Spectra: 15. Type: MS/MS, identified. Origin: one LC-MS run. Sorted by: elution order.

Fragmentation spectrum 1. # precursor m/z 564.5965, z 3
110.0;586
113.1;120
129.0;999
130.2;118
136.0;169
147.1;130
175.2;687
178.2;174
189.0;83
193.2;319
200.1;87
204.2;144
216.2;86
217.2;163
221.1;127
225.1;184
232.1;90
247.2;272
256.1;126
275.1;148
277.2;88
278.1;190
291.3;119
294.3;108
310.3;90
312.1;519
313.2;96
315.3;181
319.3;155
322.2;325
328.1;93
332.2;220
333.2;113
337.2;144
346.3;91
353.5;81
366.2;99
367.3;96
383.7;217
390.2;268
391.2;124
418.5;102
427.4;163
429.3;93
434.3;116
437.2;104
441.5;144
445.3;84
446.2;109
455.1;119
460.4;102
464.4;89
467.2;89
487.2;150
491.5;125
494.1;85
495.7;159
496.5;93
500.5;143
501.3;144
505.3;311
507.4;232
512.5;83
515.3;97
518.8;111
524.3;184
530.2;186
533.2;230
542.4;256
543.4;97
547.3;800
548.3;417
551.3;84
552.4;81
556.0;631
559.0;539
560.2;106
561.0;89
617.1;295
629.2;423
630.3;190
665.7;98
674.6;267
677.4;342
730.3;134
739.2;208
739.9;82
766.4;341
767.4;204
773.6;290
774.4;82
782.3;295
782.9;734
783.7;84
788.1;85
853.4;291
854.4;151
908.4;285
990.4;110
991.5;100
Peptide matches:
1) KSEDIEHSHSTEHR (0.99)
Intensity explained: 25%
Peak annotations: 110.0 is imm(H); 175.2 is y1; 216.2 is b2; 312.1 is y2; 427.4 is y7 2+; 495.7 is y8 2+; 542.4 is y4; 543.4 is y4 isotope; 629.2 is y5; 630.3 is y5 isotope; 674.6 is y11 2+; 739.2 is y12 2+; 766.4 is y6; 767.4 is y6 isotope; 782.3 is y13 2+; 853.4 is y7; 854.4 is y7 isotope; 990.4 is y8

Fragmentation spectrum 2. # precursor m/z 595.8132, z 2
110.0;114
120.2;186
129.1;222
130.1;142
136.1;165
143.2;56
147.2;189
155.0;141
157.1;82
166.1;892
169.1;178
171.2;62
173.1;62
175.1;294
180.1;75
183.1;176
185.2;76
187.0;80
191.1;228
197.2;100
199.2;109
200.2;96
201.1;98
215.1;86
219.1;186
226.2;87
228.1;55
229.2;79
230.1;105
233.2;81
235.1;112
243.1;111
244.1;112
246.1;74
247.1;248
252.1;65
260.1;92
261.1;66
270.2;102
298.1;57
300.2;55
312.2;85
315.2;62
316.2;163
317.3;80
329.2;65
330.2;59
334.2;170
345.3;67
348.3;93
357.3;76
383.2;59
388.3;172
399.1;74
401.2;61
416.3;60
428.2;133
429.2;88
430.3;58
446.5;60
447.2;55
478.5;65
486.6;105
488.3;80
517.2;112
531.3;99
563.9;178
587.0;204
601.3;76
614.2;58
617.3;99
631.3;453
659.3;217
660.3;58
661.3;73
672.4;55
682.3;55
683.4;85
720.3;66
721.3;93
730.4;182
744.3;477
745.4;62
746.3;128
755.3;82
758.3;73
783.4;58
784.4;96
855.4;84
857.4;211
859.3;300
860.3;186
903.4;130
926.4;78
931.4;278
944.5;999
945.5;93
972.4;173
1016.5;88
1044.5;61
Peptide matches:
1) VM(+15.99)SLINEAAAR (0.99)
Intensity explained: 32%
Peak annotations: 157.1 is y1-H2O; 175.1 is y1; 219.1 is a2; 228.1 is y2-H2O; 246.1 is y2; 247.1 is b2; 316.2 is y6 2+ or b3-H2O; 334.2 is b3; 388.3 is y4; 447.2 is b4; 517.2 is y5; 587.0 is p-H2O 2+; 614.2 is y6-NH3; 631.3 is y6; 744.3 is y7; 745.4 is y7 isotope; 857.4 is y8; 926.4 is y9-H2O; 944.5 is y9; 1016.5 is b10

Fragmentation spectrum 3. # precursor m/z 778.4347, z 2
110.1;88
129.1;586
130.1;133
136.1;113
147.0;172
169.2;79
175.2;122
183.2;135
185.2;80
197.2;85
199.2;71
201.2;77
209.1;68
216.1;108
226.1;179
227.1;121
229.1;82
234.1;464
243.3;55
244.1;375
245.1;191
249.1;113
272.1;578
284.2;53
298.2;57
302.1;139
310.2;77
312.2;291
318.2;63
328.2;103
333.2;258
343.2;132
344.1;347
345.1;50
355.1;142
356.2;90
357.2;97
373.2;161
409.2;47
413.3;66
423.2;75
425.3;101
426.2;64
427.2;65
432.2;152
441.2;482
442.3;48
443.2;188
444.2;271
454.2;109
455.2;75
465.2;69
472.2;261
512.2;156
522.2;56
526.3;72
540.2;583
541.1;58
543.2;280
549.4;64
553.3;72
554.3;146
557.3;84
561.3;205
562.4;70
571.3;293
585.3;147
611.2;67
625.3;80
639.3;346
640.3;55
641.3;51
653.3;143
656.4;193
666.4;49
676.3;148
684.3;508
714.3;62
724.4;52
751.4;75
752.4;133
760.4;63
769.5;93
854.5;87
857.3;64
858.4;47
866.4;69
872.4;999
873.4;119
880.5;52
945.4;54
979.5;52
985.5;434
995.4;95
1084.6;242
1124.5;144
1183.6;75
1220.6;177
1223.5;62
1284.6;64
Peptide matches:
1) KDEVVLPVDEVVSK (0.99)
Intensity explained: 49%
Peak annotations: 129.1 is y1-H2O; 147.0 is y1; 216.1 is a2 or y2-H2O; 226.1 is b2-H2O; 234.1 is y2; 244.1 is b2; 333.2 is y3; 355.1 is b3-H2O; 373.2 is b3; 432.2 is y4; 444.2 is a4; 454.2 is b4-H2O; 472.2 is b4; 543.2 is a5 or y5-H2O; 553.3 is b5-H2O; 554.3 is b5-NH3; 561.3 is y5; 562.4 is y5 isotope; 571.3 is b5; 656.4 is a6; 666.4 is b6-H2O; 676.3 is y6; 684.3 is b6; 714.3 is y13 2+; 769.5 is p-H2O 2+; 872.4 is y8; 873.4 is y8 isotope; 880.5 is b8; 985.5 is y9; 995.4 is b9; 1084.6 is y10; 1124.5 is b10; 1183.6 is y11; 1223.5 is b11

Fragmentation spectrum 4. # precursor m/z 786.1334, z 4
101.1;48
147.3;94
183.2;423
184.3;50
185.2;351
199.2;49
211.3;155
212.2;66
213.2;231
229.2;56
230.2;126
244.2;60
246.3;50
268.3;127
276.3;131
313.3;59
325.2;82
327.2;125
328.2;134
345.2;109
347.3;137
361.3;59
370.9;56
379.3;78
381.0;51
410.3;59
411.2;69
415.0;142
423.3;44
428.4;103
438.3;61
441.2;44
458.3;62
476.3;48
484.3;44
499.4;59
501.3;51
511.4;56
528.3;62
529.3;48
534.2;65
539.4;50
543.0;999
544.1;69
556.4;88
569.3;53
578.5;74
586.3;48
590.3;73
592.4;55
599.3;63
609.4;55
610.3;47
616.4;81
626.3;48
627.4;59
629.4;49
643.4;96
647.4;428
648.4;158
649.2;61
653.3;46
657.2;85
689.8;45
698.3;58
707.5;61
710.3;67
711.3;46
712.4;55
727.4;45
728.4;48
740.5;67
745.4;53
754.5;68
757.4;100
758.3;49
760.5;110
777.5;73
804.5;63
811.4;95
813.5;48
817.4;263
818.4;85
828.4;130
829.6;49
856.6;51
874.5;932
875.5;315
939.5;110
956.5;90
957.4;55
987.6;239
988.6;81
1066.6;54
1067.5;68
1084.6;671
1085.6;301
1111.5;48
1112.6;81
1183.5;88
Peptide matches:
1) IVDSNNNAQQNNTQTQDTAPLGGLGNETVK (0.99)
Intensity explained: 57%
Peak annotations: 147.3 is y1; 185.2 is a2; 213.2 is b2; 229.2 is y2-NH3; 246.3 is y2; 328.2 is b3; 347.3 is y3; 458.3 is y4-H2O; 476.3 is y4; 543.0 is y11 2+ or b10 2+; 590.3 is y5; 626.3 is b6-NH3; 643.4 is b6; 647.4 is y6; 648.4 is y6 isotope; 757.4 is b7; 758.3 is b7 isotope; 760.5 is y7; 811.4 is b8-NH3; 817.4 is y8; 818.4 is y8 isotope; 828.4 is b8; 829.6 is b8 isotope; 874.5 is y9; 875.5 is y9 isotope; 939.5 is b9-NH3; 956.5 is b9; 957.4 is b9 isotope; 987.6 is y10; 988.6 is y10 isotope; 1084.6 is y11; 1085.6 is y11 isotope

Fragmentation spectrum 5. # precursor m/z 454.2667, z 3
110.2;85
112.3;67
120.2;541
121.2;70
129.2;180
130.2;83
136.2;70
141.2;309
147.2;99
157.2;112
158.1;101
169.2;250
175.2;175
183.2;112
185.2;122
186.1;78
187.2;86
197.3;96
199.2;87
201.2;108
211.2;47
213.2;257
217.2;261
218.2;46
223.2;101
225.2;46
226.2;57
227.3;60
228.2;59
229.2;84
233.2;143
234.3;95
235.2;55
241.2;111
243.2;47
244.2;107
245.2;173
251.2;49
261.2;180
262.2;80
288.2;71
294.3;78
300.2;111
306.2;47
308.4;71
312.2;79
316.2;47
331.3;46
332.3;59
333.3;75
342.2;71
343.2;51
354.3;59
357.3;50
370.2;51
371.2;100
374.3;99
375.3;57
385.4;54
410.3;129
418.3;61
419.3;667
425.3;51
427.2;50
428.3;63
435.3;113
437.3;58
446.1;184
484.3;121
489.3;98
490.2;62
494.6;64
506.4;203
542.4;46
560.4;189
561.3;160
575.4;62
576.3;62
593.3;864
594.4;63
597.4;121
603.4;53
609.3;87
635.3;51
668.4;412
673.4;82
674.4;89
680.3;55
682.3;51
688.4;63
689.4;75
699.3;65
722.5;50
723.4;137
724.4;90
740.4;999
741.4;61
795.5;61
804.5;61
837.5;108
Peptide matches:
1) IKDALFLADINK (0.90)
Intensity explained: 13%
Peak annotations: 120.2 is imm(F); 147.2 is y1; 245.2 is y4 2+; 261.2 is y2; 374.3 is y3; 428.3 is b4; 489.3 is y4; 560.4 is y5 or y10 2+; 673.4 is y6; 688.4 is b6

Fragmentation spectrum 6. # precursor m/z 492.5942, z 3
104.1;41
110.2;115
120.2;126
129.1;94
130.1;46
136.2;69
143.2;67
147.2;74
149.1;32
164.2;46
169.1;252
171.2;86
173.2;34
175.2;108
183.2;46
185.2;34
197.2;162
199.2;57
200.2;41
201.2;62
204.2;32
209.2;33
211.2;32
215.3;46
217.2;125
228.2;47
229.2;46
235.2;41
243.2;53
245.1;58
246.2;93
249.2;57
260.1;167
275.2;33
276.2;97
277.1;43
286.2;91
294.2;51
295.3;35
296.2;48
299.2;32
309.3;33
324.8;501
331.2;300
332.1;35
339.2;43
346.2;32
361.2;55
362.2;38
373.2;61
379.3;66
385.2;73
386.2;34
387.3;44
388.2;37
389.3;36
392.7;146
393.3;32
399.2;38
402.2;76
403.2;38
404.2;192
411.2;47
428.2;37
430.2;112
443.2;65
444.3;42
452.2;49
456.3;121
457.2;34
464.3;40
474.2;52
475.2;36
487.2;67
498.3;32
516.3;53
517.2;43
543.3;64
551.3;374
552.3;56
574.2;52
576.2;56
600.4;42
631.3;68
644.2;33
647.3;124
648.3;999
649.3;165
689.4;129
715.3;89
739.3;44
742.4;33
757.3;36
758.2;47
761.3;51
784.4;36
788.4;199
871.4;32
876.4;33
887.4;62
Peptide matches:
1) MQAVGLDLPFQTR (0.99)
Intensity explained: 40%
Peak annotations: 120.2 is imm(F); 175.2 is y1; 260.1 is b2; 276.2 is y2; 324.8 is y5 2+; 331.2 is b3; 404.2 is y3; 430.2 is b4; 487.2 is b5; 551.3 is y4; 552.3 is y4 isotope; 648.3 is y5; 649.3 is y5 isotope; 715.3 is b7; 876.4 is y7

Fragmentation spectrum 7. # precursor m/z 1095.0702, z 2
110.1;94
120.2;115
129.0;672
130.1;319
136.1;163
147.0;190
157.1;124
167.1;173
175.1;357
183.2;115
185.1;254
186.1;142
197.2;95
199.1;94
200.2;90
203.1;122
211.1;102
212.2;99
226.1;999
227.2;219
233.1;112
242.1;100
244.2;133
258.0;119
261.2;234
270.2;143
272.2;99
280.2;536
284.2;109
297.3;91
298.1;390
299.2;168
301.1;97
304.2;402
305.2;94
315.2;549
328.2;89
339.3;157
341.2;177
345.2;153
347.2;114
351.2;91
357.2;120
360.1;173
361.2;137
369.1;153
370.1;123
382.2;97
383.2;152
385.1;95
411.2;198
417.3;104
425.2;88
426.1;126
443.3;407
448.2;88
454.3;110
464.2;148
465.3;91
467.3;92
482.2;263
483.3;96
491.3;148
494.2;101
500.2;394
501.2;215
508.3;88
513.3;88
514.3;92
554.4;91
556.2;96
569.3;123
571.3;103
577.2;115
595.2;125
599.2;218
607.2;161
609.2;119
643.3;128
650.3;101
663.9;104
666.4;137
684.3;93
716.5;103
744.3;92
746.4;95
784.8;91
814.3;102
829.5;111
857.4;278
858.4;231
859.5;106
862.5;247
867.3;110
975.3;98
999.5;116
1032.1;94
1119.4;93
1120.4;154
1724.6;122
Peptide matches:
1) KLPKPYVMLFDLHGMDER (0.90)
Intensity explained: 13%
Peak annotations: 110.1 is imm(H); 120.2 is imm(F); 136.1 is imm(Y); 157.1 is y1-H2O; 175.1 is y1; 242.1 is b2; 304.2 is y2; 339.3 is b3; 467.3 is b4; 607.2 is y5; 744.3 is y6; 857.4 is y7; 1119.4 is y9

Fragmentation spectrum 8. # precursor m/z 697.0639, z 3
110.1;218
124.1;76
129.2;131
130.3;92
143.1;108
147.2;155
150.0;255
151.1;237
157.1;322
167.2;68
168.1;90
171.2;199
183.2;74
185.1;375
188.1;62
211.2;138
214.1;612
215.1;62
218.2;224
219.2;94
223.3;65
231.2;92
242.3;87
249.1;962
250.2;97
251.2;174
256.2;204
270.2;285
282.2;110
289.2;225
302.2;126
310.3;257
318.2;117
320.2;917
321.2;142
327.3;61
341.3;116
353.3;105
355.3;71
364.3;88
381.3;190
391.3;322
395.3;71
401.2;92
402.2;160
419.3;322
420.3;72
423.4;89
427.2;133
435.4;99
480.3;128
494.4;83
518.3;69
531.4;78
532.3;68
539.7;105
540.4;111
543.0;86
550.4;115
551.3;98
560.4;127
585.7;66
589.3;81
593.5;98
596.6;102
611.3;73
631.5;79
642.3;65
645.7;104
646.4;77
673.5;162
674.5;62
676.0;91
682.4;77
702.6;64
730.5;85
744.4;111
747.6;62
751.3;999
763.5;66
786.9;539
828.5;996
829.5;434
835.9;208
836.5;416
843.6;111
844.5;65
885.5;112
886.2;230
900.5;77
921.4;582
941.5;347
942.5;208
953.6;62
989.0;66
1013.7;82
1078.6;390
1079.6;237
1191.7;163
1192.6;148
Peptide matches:
1) TM(+15.99)AVVAPLVLHLPAEEIAAK (0.99)
Intensity explained: 49%
Peak annotations: 110.1 is imm(H); 147.2 is y1; 218.2 is y2; 249.1 is b2; 289.2 is y3; 320.2 is b3; 401.2 is b4-H2O; 402.2 is y4; 419.3 is b4; 420.3 is b4 isotope; 518.3 is b5; 531.4 is y5; 539.7 is y10 2+; 589.3 is b6; 596.6 is y11 2+; 631.5 is b12 2+; 642.3 is y6-H2O; 702.6 is y13 2+; 751.3 is y14 2+; 786.9 is y15 2+; 828.5 is y8; 829.5 is y8 isotope; 885.5 is y17 2+; 921.4 is y18 2+; 941.5 is y9; 942.5 is y9 isotope; 1078.6 is y10; 1079.6 is y10 isotope; 1191.7 is y11; 1192.6 is y11 isotope

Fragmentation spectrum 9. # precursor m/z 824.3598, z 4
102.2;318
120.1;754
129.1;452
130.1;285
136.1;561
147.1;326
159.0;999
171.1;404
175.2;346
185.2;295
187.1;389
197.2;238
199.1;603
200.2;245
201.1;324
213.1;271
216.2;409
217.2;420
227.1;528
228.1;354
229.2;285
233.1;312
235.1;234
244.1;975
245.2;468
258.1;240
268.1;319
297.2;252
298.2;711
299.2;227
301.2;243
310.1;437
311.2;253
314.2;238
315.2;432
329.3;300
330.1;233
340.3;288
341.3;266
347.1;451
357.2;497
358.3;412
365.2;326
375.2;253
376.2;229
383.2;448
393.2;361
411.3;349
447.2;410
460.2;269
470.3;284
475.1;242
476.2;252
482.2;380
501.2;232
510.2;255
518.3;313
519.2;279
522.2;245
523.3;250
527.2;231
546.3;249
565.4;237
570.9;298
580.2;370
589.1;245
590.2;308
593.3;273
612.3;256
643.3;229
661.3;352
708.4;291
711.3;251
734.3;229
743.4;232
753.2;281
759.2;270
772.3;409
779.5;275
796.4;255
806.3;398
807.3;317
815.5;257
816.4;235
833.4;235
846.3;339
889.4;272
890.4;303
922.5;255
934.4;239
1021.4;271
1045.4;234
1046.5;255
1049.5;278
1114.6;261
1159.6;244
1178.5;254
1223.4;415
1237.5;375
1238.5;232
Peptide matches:
1) AGWC(+57.02)ADYNEPTSFLNTMLSDSSNNTAHYK (0.99)
Intensity explained: 25%
Peak annotations: 120.1 is imm(F); 129.1 is b2 or y1-H2O; 136.1 is imm(Y); 147.1 is y1; 159.0 is imm(W); 297.2 is b3-H2O; 310.1 is y2; 315.2 is b3; 447.2 is y3; 475.1 is b4; 501.2 is y4-NH3; 518.3 is y4; 546.3 is b5; 612.3 is y11 2+; 643.3 is b6-H2O; 661.3 is b6; 711.3 is y19 3+; 734.3 is y13 2+; 934.4 is y8; 1021.4 is y9; 1114.6 is y20 2+; 1223.4 is y11

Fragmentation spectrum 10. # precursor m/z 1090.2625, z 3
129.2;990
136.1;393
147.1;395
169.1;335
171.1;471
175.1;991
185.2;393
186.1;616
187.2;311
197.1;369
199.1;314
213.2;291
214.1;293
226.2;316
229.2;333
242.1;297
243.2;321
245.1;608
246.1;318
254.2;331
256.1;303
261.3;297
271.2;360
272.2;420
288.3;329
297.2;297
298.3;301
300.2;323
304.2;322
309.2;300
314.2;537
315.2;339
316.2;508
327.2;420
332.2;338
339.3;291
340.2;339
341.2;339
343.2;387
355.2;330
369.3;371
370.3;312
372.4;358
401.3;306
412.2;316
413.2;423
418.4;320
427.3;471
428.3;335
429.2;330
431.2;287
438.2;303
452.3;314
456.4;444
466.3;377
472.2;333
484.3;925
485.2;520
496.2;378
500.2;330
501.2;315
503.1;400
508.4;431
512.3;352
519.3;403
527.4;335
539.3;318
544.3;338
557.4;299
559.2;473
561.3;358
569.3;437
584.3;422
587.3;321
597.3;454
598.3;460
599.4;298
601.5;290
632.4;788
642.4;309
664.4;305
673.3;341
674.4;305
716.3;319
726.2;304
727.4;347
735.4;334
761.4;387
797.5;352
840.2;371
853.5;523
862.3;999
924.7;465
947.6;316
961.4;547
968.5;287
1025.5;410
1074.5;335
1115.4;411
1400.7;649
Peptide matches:
1) KVDIKPFAIQGLPM(+15.99)SVQPTQLVTETLNER (0.98)
Intensity explained: 12%
Peak annotations: 175.1 is y1; 304.2 is y2; 343.2 is b3; 584.3 is b5; 632.4 is y5; 761.4 is y6; 961.4 is y8; 1074.5 is y9; 1400.7 is y12

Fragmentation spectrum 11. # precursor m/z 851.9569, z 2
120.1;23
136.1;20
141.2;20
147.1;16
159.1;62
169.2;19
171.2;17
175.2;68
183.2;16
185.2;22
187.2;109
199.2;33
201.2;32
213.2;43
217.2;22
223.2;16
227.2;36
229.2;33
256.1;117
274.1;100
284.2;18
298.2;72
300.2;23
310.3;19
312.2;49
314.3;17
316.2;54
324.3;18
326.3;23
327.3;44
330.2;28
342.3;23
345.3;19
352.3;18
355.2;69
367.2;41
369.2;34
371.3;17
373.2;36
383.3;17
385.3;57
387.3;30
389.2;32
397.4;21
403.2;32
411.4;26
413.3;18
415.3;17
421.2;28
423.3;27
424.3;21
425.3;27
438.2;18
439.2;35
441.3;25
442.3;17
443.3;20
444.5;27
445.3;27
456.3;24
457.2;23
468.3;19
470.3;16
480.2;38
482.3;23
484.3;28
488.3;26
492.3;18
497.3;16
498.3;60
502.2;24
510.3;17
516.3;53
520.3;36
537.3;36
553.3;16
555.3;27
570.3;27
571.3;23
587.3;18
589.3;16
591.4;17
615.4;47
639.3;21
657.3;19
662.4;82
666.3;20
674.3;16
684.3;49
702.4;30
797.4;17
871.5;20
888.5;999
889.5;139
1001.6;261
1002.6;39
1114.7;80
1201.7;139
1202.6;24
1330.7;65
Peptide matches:
1) GESVESLIPEAFAVVR (0.95)
Intensity explained: 52%
Peak annotations: 120.1 is imm(F); 159.1 is a2; 175.2 is y1; 187.2 is b2; 256.1 is b3-H2O; 274.1 is b3 or y2; 444.5 is y4; 484.3 is b5-H2O; 502.2 is b5; 591.4 is y5; 662.4 is y6; 684.3 is b7-H2O; 702.4 is b7; 888.5 is y8; 889.5 is y8 isotope; 1001.6 is y9; 1002.6 is y9 isotope; 1114.7 is y10; 1201.7 is y11; 1202.6 is y11 isotope

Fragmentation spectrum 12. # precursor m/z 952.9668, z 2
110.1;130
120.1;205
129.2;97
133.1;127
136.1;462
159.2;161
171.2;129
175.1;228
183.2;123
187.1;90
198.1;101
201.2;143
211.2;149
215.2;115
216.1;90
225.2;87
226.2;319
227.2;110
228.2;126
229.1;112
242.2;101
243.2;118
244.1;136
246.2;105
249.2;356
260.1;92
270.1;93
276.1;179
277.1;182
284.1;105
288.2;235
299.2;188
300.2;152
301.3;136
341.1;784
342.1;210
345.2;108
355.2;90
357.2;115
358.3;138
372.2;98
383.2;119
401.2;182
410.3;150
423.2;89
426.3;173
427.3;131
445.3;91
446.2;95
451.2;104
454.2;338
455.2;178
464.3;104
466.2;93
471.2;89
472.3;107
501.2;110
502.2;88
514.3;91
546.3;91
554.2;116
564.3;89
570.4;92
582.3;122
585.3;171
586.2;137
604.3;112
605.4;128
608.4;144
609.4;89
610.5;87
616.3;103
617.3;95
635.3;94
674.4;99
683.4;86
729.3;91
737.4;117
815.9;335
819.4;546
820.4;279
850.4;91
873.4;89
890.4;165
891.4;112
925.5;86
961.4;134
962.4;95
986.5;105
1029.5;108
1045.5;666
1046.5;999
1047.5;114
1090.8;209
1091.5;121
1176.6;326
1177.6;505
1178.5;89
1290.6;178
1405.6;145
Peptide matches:
1) DC(+57.02)PQDIMPLTELFVAR (0.90)
Intensity explained: 16%
Peak annotations: 120.1 is imm(F); 175.1 is y1; 228.2 is y2-H2O; 246.2 is y2; 276.1 is b2; 345.2 is y3; 501.2 is b4; 605.4 is y5; 616.3 is b5; 729.3 is b6; 815.9 is y14 2+; 1045.5 is y9; 1176.6 is y10

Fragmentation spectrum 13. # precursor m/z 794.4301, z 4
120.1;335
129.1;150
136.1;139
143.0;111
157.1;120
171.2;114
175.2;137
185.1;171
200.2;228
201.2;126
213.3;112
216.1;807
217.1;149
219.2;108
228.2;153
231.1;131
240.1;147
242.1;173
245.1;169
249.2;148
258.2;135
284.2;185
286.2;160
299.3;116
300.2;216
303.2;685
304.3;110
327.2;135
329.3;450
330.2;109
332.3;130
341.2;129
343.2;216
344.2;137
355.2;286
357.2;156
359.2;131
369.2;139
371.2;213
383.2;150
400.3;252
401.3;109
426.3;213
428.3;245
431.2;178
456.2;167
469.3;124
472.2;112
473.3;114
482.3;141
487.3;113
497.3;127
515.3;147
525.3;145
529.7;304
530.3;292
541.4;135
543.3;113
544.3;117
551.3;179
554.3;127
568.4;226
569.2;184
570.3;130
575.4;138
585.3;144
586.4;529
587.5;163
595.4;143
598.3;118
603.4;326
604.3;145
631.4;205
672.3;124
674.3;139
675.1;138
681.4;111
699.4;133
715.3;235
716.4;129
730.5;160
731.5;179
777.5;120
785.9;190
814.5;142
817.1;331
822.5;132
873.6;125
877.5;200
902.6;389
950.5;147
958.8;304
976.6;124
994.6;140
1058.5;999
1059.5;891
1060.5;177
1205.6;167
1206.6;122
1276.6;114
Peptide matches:
1) TNLASVILQM(+15.99)TALGLGDIAAFPFVEAPDKR (0.99)
Intensity explained: 39%
Peak annotations: 120.1 is imm(F); 157.1 is y1-H2O; 175.2 is y1; 216.1 is b2; 286.2 is y2-NH3; 303.2 is y2; 329.3 is b3; 383.2 is b4-NH3; 400.3 is b4; 487.3 is b5; 497.3 is y4-H2O; 515.3 is y4; 529.7 is y9 2+; 568.4 is b6-H2O or y5-H2O; 586.4 is y5 or b6; 603.4 is y10 2+; 681.4 is b7-H2O; 699.4 is b7; 715.3 is y6; 716.4 is y6 isotope; 814.5 is y7; 817.1 is y15 2+; 873.6 is y16 2+; 958.8 is y18 2+; 1058.5 is y9; 1205.6 is y10; 1206.6 is y10 isotope; 1276.6 is y11

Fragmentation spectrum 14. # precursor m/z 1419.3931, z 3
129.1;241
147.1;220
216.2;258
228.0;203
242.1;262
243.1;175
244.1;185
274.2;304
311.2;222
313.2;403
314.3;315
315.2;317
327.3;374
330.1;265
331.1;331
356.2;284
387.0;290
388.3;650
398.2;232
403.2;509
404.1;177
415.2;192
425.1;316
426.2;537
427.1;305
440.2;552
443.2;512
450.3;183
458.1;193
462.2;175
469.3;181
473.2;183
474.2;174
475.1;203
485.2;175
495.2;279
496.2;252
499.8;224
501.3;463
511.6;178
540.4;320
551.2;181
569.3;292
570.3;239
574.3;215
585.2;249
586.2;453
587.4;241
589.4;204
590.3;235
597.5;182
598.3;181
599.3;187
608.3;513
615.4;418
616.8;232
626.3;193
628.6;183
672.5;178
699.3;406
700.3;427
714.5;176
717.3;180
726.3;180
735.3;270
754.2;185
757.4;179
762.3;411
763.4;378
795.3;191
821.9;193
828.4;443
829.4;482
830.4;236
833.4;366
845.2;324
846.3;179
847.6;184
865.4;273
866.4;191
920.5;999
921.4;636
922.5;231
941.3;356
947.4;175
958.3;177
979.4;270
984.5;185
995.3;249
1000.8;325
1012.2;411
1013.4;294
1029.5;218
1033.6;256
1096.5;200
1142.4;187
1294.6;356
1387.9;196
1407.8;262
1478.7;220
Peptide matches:
1) QSNLC(+57.02)LEIALPTKPLNDVNDENGEIALC(+57.02)TLSAFNLGAIK (0.99)
Intensity explained: 37%
Peak annotations: 129.1 is y1-H2O; 147.1 is y1; 216.2 is b2; 242.1 is y2-H2O; 313.2 is y3-H2O; 330.1 is b3; 331.1 is y3; 388.3 is y4; 425.1 is b4-H2O; 426.2 is b4-NH3; 443.2 is b4; 501.3 is y5; 585.2 is b5-H2O; 586.2 is b5-NH3; 615.4 is y6; 699.3 is b6-NH3; 762.3 is y7; 833.4 is y8; 845.2 is b7; 846.3 is b7 isotope; 920.5 is y9; 921.4 is y9 isotope; 958.3 is b8; 1029.5 is b9; 1033.6 is y10; 1294.6 is y12; 1407.8 is y13; 1478.7 is y14

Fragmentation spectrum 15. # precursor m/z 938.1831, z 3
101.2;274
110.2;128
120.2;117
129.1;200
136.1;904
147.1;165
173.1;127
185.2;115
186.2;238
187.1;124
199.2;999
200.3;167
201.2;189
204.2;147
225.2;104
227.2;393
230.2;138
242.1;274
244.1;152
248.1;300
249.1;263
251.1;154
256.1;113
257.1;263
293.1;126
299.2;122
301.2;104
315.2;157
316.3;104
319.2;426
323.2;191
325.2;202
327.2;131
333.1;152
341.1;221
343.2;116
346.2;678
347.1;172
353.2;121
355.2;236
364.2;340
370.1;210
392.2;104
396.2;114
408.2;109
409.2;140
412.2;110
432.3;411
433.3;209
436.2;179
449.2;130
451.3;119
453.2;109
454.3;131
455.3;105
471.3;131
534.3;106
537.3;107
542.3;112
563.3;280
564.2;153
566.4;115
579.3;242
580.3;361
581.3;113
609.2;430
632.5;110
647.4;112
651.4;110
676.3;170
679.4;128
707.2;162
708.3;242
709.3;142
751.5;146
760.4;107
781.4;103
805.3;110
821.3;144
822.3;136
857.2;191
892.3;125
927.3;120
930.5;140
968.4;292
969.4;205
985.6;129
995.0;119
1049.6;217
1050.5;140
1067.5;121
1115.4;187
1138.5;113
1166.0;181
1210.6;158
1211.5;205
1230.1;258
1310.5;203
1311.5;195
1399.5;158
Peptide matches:
1) LLQGATLQQALEHVTAAVYEIMIATK (0.99)
Intensity explained: 35%
Peak annotations: 110.2 is imm(H); 129.1 is y1-H2O; 136.1 is imm(Y); 147.1 is y1; 199.2 is a2; 227.2 is b2; 248.1 is y2; 301.2 is y3-H2O; 319.2 is y3; 355.2 is b3; 412.2 is b4; 432.3 is y4; 534.3 is y9 2+; 563.3 is y5; 566.4 is b6-H2O; 676.3 is y6; 679.4 is b7-H2O; 805.3 is y7; 930.5 is y17 2+; 968.4 is y8; 969.4 is y8 isotope; 1049.6 is y9-H2O or y19-H2O 2+; 1067.5 is y9; 1115.4 is y20 2+; 1138.5 is y10; 1230.1 is y23 2+

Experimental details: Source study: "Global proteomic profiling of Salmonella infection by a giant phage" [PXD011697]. The sample was obtained from Salmonella phage SPN3US. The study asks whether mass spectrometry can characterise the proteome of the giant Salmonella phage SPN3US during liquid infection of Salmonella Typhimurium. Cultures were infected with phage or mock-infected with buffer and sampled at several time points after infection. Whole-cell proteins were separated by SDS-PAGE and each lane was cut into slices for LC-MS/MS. Sample conditions: material: cells; medium: M9CA medium with glucose. The protease here was trypsin. Data were collected on Orbitrap Fusion Lumos. Expect fragment mass errors of up to 0.5 m/z.